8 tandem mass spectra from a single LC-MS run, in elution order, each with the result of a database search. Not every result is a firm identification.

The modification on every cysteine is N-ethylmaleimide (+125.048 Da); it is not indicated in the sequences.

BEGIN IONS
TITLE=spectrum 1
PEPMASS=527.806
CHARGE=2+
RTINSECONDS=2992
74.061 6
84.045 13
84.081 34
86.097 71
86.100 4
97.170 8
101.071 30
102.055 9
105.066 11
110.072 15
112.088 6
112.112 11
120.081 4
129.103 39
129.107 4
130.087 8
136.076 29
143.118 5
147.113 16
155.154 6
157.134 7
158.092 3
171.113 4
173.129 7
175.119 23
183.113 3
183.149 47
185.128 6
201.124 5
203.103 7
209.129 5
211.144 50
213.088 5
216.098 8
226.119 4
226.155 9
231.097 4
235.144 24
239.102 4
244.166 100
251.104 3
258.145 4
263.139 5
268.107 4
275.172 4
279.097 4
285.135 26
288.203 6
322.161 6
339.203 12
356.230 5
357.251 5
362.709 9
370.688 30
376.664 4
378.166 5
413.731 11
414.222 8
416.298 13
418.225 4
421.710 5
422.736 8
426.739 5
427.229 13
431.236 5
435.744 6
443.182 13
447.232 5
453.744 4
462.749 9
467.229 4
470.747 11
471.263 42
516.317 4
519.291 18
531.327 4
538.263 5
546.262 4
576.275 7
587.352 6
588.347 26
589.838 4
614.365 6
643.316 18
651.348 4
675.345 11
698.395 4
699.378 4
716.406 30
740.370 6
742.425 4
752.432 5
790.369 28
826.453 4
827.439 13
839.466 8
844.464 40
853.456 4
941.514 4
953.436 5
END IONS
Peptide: no confident match

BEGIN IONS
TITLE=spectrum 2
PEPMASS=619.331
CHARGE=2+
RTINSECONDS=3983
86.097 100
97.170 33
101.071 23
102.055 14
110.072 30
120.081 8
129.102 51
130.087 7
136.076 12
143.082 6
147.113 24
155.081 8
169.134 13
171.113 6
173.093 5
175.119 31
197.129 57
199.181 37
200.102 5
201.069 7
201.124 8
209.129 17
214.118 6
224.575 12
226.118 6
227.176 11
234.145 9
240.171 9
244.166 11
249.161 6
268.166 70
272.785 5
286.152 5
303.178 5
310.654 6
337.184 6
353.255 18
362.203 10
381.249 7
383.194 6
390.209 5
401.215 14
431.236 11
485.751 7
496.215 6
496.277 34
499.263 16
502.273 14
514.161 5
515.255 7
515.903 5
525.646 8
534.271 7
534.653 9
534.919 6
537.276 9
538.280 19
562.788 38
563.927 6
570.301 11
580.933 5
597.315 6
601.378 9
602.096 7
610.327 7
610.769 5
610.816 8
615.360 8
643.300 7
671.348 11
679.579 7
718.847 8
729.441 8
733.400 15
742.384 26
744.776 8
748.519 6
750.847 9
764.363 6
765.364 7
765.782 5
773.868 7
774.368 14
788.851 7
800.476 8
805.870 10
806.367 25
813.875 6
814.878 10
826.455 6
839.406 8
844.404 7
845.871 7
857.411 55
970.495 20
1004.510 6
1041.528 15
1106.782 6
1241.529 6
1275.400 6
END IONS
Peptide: [+26.0157]-LGALDATAHQSK
Confidence in the match: 45%
Peak identities:
mz,ion
86.097,immonium L/I
268.166,b_3
197.129,b_2
857.411,y_8
129.102,y_1-H2O
496.277,b_5
110.072,immonium H
742.384,y_7
147.113,y_1
101.071,immonium Q
970.495,y_9
353.255,a_4
499.263,y_4
1041.528,y_10
169.134,a_2
570.301,y_5
671.348,y_6
362.203,y_3
537.276,b_11-H2O^2+
234.145,y_2
240.171,a_3
155.081,internal AT-H2O
610.816,precursor-NH3^2+
839.406,y_8-H2O
381.249,b_4
485.751,y_9^2+
130.087,y_1-NH3
610.327,precursor-H2O^2+
1004.510,b_10
173.093,internal AT

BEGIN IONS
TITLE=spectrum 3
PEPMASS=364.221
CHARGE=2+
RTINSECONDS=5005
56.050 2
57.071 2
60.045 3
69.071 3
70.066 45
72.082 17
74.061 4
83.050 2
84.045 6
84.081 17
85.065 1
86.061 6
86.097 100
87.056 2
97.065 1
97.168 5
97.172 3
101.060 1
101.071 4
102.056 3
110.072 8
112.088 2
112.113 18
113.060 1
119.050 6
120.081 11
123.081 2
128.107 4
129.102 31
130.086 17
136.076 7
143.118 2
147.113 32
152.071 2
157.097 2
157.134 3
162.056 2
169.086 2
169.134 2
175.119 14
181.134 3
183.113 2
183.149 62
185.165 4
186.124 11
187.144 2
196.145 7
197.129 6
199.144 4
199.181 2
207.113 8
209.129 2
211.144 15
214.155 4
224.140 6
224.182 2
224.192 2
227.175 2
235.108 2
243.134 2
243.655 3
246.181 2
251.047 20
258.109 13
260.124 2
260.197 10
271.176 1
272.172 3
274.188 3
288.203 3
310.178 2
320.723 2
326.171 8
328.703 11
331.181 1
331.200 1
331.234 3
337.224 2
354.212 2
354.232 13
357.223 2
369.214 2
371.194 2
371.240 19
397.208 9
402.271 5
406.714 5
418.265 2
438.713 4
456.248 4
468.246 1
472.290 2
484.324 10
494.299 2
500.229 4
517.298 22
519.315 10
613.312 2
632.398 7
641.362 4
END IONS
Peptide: [+26.0157]-ALDAALK
Confidence in the match: 85%
Explained intensity: 51%; Backbone bonds with an ion: 5 of 6
Peak identities:
mz,ion
86.097,immonium L/I
183.149,a_2
70.066,a_1
147.113,y_1
129.102,y_1-H2O
517.298,y_5
130.086,y_1-NH3
84.081,immonium K-NH3
211.144,b_2
258.109,internal DAA
260.197,y_2
397.208,b_4
326.171,b_3
402.271,y_4
331.234,y_3
371.194,internal LDAA
369.214,a_4
468.246,b_5

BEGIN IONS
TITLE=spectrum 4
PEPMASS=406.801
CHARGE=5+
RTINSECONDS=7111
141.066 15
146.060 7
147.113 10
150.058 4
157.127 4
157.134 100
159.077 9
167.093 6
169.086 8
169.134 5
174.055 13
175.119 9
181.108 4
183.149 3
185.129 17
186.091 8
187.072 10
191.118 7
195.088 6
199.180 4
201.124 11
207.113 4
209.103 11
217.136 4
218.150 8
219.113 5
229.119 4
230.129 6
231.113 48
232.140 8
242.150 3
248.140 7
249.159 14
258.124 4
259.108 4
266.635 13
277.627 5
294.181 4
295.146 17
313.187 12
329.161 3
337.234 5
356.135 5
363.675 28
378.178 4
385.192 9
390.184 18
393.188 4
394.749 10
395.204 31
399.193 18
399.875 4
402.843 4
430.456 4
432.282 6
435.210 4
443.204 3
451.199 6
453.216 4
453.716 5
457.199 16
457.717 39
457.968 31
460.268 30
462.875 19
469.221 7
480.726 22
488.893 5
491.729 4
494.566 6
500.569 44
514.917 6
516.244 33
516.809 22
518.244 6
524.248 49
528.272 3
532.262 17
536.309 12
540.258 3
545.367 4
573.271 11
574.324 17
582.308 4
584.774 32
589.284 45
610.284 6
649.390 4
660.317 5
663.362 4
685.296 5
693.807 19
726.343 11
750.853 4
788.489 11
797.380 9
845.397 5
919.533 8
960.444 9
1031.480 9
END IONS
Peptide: AIQFALW[+31.9898]HAYAHGHYGR
Confidence in the match: 90%
Explained intensity: 56%; Backbone bonds with an ion: 15 of 16
Peak identities:
mz,ion
157.134,a_2
524.248,y_13^3+
589.284,y_5
500.569,y_12^3+
516.244,y_9^2+
584.774,y_10^2+
395.204,y_3
363.675,y_6^2+
480.726,y_8^2+
462.875,y_11^3+
693.807,y_11^2+
390.184,y_10^3+
399.193,y_7^2+
295.146,y_5^2+
185.129,b_2
532.262,y_4
266.635,y_4^2+
313.187,b_3
209.103,internal HA
573.271,y_14^3+
726.343,y_6
960.444,y_8
175.119,y_1
797.380,y_7
1031.480,y_9
232.140,y_2
191.118,internal FA-CO
469.221,internal LW[+31.9898]H
195.088,internal HG
167.093,internal HG-CO
356.135,internal W[+31.9898]H
219.113,internal FA
685.296,y_11-NH3^2+
258.124,y_4-NH3^2+
181.108,internal HA-CO
378.178,y_3-NH3
443.204,internal HAYA
242.150,internal IQ
540.258,internal ALW[+31.9898]H

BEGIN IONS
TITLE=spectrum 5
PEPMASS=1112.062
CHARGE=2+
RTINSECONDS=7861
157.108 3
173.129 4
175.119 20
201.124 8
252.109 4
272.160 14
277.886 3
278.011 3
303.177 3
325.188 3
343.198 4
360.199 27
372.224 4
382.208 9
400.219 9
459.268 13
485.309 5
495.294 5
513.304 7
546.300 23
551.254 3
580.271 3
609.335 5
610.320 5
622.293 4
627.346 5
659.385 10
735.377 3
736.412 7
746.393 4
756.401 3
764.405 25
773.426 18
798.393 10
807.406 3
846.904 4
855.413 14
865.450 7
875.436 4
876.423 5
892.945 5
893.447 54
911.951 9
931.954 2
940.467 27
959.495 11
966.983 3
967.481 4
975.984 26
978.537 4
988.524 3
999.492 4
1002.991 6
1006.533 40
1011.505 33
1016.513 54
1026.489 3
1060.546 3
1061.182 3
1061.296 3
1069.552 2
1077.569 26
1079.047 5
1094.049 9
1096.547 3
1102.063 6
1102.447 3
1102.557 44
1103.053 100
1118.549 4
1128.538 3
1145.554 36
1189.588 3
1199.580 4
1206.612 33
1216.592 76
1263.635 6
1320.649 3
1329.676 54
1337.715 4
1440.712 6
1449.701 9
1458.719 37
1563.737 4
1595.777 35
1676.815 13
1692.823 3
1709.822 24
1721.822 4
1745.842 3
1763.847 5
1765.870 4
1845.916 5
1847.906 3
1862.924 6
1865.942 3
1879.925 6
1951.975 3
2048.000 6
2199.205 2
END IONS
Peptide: SLAAGLNHEIAEGGENLSVGQR at M+1
Confidence in the match: 99%
Explained intensity: 91%; Backbone bonds with an ion: 20 of 21
Peak identities:
mz,ion
1103.053,precursor-NH3^2+
1216.592,y_12
1329.676,y_13
1016.513,y_10
893.447,b_9
1102.557,precursor-H2O^2+
1006.533,b_10
1458.719,y_14
1145.554,y_11
1595.777,y_15
1206.612,b_12
1011.505,y_20^2+
940.467,y_18^2+
360.199,y_3
1077.569,b_11
975.984,y_19^2+
764.405,b_8
1709.822,y_16
546.300,y_5
175.119,y_1
773.426,y_7
855.413,y_16^2+
272.160,b_3
459.268,y_4
1676.815,b_17
959.495,y_9
798.393,y_15^2+
659.385,y_6
382.208,b_5-H2O
400.219,b_5
911.951,y_17^2+
1449.701,b_15
201.124,b_2
736.412,a_8
513.304,b_6
865.450,a_9
1862.924,b_19
1879.925,y_18
1263.635,b_13
1002.991,y_20-NH3^2+
1440.712,y_14-H2O
2048.000,b_21
485.309,a_6
1763.847,b_18
627.346,b_7
609.335,b_7-H2O
876.423,b_9-NH3
495.294,b_6-H2O
610.320,b_7-NH3
846.904,y_16-NH3^2+
343.198,b_4
875.436,b_9-H2O
173.129,a_2
967.481,y_19-NH3^2+
252.109,internal NH
1563.737,b_16
999.492,y_10-NH3
978.537,a_10
746.393,b_8-H2O
372.224,a_5
1060.546,b_11-NH3
1745.842,b_18-H2O
1128.538,y_11-NH3
988.524,b_10-H2O
1189.588,b_12-NH3
325.188,b_4-H2O
966.983,y_19-H2O^2+
1320.649,b_14
756.401,y_7-NH3
303.177,y_2
157.108,y_1-H2O

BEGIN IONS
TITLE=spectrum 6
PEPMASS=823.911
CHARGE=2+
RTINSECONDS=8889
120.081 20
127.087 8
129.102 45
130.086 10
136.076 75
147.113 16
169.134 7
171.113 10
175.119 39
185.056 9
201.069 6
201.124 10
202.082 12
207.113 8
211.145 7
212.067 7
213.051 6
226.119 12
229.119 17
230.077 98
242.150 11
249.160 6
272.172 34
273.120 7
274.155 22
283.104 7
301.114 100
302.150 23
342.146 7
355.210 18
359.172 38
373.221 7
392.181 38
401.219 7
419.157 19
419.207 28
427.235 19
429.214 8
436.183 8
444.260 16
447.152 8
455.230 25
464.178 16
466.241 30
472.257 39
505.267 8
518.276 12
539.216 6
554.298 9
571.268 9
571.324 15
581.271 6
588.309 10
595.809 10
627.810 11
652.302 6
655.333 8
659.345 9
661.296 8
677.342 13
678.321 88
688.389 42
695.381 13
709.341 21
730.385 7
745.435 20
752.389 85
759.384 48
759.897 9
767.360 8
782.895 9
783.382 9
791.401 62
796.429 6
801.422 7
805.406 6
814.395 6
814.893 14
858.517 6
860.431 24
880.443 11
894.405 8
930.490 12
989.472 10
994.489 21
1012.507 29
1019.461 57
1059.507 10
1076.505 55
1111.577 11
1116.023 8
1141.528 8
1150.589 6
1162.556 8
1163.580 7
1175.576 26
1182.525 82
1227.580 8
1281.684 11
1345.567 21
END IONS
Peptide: [+26.0157]-QFGLVSETPPM[+15.9949]AATR
Confidence in the match: 85%
Explained intensity: 25%; Backbone bonds with an ion: 8 of 14
Peak identities:
mz,ion
1076.505,y_10
759.384,y_7
472.257,b_4
175.119,y_1
359.172,b_3
1012.507,y_10-CH4SO
1175.576,y_11
455.230,b_4-NH3
860.431,y_8
302.150,b_2
274.155,a_2
120.081,immonium F
444.260,a_4
571.324,b_5
695.381,y_7-CH4SO
1281.684,y_13-CH4SO
1111.577,y_11-CH4SO
989.472,y_9
554.298,b_5-NH3
127.087,a_1
401.219,y_4-NH3
342.146,b_3-NH3
796.429,y_8-CH4SO

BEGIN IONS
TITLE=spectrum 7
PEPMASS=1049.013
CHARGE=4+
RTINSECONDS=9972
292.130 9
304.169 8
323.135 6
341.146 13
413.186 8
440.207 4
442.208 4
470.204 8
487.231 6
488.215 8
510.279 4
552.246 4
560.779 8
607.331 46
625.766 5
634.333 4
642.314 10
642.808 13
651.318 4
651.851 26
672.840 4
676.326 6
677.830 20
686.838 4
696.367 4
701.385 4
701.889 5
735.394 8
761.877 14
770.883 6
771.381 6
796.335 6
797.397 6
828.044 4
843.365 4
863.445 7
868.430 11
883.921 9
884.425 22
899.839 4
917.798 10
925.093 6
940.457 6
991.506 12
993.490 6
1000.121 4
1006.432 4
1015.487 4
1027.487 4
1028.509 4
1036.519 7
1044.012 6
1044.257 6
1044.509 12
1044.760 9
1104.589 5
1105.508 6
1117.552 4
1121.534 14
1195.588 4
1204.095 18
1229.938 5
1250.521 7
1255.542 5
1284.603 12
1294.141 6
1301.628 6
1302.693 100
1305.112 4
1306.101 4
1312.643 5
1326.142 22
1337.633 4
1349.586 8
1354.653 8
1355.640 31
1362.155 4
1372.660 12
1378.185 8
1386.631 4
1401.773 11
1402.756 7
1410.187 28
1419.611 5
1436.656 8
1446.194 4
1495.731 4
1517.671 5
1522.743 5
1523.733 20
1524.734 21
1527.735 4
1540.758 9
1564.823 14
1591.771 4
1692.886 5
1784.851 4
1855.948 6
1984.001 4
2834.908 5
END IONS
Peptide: QQTFPASHLQYAPAPM[+15.9949]PYYQYQYVPTLQQQPPHTR at M+2
Confidence in the match: 90%
Explained intensity: 80%; Backbone bonds with an ion: 16 of 34
Peak identities:
mz,ion
1302.693,y_11
607.331,y_5
1355.640,b_12-NH3
1410.187,y_23^2+
651.851,y_11^2+
1326.142,y_21^2+
884.425,y_21^3+
1524.734,b_14-NH3 isotope
1523.733,b_14-NH3
677.830,b_12-H2O^2+
1204.095,y_19^2+
1121.534,b_10-NH3
761.877,b_14-H2O^2+
1564.823,y_13
642.808,b_11-NH3^2+
341.146,b_3-NH3
1284.603,b_11-NH3
1372.660,b_12
991.506,y_8
1044.509,precursor-NH3^4+ isotope
1401.773,y_12
642.314,b_11-H2O^2+
883.921,b_16-H2O^2+
1540.758,b_14
1044.760,precursor-NH3^4+ 2nd isotope
292.130,internal QY
304.169,y_5^2+
735.394,y_6
560.779,b_10-H2O^2+
1354.653,b_12-H2O
413.186,internal PAPM[+15.9949]
1436.656,b_24-NH3^2+
1378.185,y_23-CH4SO^2+
488.215,b_4-NH3
863.445,y_7
1294.141,y_21-CH4SO^2+
487.231,b_4-H2O
1044.257,precursor-NH3^4+
771.381,b_14^2+ isotope
1044.012,precursor-H2O^4+
1855.948,y_15
770.883,b_14^2+
796.335,internal PM[+15.9949]PYYQ
940.457,y_23^3+
1301.628,b_11
1104.589,y_9
1692.886,y_14
701.889,y_12^2+ isotope
1522.743,b_14-H2O
1784.851,b_16
843.365,internal PYYQYQ
1984.001,y_16
552.246,internal PYYQ
696.367,internal PTLQQQ
510.279,y_4
634.333,internal PASHLQ
440.207,b_8-H2O^2+
1591.771,b_27-H2O^2+
1305.112,b_22-H2O^2+
1386.631,b_23-H2O^2+
1195.588,y_19-NH3^2+
686.838,b_12^2+
651.318,b_11^2+
701.385,y_12^2+

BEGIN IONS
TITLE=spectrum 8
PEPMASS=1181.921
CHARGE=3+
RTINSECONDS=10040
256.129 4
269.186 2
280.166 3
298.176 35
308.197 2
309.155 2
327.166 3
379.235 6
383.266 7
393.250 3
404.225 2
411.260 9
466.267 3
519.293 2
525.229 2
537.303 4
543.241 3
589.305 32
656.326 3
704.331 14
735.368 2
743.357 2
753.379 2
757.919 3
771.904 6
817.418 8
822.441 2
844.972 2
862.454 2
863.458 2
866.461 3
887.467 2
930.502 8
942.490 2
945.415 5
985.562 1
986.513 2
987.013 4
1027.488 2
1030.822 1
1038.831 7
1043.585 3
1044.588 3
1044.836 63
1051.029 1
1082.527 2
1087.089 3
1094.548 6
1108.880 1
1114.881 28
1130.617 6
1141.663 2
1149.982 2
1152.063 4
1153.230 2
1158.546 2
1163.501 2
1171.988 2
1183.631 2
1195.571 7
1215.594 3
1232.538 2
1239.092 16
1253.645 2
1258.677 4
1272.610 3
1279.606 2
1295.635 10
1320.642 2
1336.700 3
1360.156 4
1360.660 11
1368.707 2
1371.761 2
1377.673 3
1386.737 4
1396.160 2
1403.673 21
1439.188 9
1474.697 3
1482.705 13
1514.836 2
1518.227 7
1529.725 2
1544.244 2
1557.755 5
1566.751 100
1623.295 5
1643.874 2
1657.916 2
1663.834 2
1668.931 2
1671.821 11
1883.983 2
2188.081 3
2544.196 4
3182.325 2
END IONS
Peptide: SLPLPASASELSSDSEAQEEKQQSLLIDGQTQR at M+1
Confidence in the match: 99%
Explained intensity: 71%; Backbone bonds with an ion: 26 of 32
Peak identities:
mz,ion
1566.751,y_29^2+
298.176,b_3
589.305,y_5
1114.881,y_31^3+
1403.673,y_25^2+
1239.092,y_22^2+
704.331,y_6
1482.705,y_27^2+
1671.821,y_31^2+
1360.660,y_24^2+ isotope
1295.635,y_23^2+
1439.188,y_26^2+
411.260,b_4
817.418,y_7
930.502,y_8
1195.571,y_21^2+
1518.227,y_28^2+
383.266,a_4
1094.548,y_19^2+
1130.617,y_10
379.235,internal PLPA
1623.295,y_30^2+
1557.755,y_29-H2O^2+
256.129,internal PAS
1386.737,y_12
987.013,y_17^2+ isotope
1360.156,y_24^2+
1152.063,y_20^2+
537.303,internal PLPASA
1258.677,y_11
466.267,internal PLPAS
393.250,b_4-H2O
280.166,b_3-H2O
1044.588,y_9 isotope
543.241,internal PASASE
757.919,y_13^2+
327.166,internal PASA
2188.081,y_19
1043.585,y_9
1082.527,y_30^3+
404.225,y_3
1514.836,y_13
986.513,y_17^2+
822.441,y_14^2+
1643.874,y_14
308.197,internal PLP
1051.029,y_18^2+

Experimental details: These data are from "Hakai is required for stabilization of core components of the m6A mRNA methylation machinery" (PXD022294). The sample originates from Drosophila melanogaster. Sample details: strain: S2R+; material: cells; genotype: control knockdown (lacZ dsRNA). Proteins were subjected to digestion with trypsin. The peptide ions were fragmented by HCD; the mass spectrometer was Q Exactive Plus.